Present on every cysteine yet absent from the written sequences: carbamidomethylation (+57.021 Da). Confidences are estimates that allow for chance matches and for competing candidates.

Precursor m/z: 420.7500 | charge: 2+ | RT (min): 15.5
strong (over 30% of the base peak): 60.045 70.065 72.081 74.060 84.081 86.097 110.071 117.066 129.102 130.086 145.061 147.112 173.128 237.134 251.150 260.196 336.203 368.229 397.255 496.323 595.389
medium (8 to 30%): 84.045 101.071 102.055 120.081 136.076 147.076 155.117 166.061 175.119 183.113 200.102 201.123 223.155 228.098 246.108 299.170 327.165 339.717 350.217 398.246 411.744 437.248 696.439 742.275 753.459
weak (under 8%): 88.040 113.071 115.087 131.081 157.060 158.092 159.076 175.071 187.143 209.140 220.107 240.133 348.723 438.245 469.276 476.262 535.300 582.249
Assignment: SGTVVHLK
How sure: secure
Mods: none
Calculated monoisotopic mass: 839.4865 Da
Mass error: -1.3 ppm
Backbone bonds with an ion: 7 of 7
Protein: Tyrosine-protein phosphatase non-receptor type (MEDL_4107, A0A8S3PZ24)
Location: 220-227
Species: Mytilus edulis
Neutral mass: 839.485 Da
Residues whose order the peaks leave open: none
Peaks accounted for: 60.045 is a1; 72.081 is imm V; 74.060 is imm T; 84.081 is imm K-NH3; 86.097 is imm L/I; 110.071 is imm H; 117.066 is a2; 129.102 is y1-H2O; 130.086 is y1-NH3; 131.081 is internal GT-CO; 145.061 is b2; 147.112 is y1; 159.076 is internal GT; 173.128 is internal TV-CO; 183.113 is internal TV-H2O; 201.123 is internal TV; 209.140 is internal VH-CO; 223.155 is internal HL-CO; 228.098 is b3-H2O; 237.134 is internal VH; 246.108 is b3; 251.150 is internal HL; 260.196 is y2; 327.165 is b4-H2O; 336.203 is internal VVH; 339.717 is y6-H2O++; 348.723 is y6++; 350.217 is internal VHL; 368.229 is y7-H2O++; 397.255 is y3; 411.744 is parent-H2O++; 437.248 is internal TVVH; 496.323 is y4; 595.389 is y5; 696.439 is y6; 753.459 is y7

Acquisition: The biological material was derived from Mytilus edulis. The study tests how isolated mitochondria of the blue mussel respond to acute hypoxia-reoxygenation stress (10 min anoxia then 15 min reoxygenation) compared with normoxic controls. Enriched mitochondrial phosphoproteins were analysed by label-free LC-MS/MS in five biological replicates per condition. Sample details: material: digestive gland mitochondria; extract: phosphoprotein enrichment; treatment: hypoxia-reoxygenation (10 min anoxia, 15 min reoxygenation). The enzyme used for digestion was trypsin. Instrument | Q Exactive.